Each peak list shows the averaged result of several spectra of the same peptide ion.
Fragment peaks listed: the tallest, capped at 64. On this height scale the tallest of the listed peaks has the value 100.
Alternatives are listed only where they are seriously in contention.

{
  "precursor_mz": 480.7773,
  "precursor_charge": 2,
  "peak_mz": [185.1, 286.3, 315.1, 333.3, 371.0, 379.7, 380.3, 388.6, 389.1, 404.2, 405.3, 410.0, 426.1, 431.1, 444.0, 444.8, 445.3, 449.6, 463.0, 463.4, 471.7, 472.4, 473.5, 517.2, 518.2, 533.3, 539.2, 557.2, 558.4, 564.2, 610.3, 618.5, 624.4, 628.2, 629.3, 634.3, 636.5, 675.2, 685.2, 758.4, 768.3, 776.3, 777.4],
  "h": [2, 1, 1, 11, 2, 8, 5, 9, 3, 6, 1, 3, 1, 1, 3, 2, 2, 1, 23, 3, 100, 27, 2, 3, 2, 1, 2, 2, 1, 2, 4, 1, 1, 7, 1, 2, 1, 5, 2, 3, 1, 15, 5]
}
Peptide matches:
1) ALTGTLAGTR (prob. 0.99)
Modified residues: none
Chemical formula: C40H73N13O14
Monoisotopic mass: 959.5400 Da
Share of listed intensity explained: 62%
Taxon: Escherichia coli
Residues whose order the peaks leave open: A1-L2, G4-T5, G8-R10
Assignments:
- 185.1: b_2
- 333.3: y_3
- 388.6: y_8++
- 404.2: y_4
- 405.3: y_4 isotope
- 444.0: b_5
- 471.7: precursor-H2O++
- 517.2: y_5
- 539.2: b_6-H2O
- 610.3: b_7-H2O
- 628.2: b_7
- 629.3: b_7 isotope
- 675.2: y_7
- 776.3: y_8
- 777.4: y_8 isotope

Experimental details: The sample comes from Escherichia coli. Fragmentation mode: CID. MS2 resolution: low (0.5 m/z tolerance).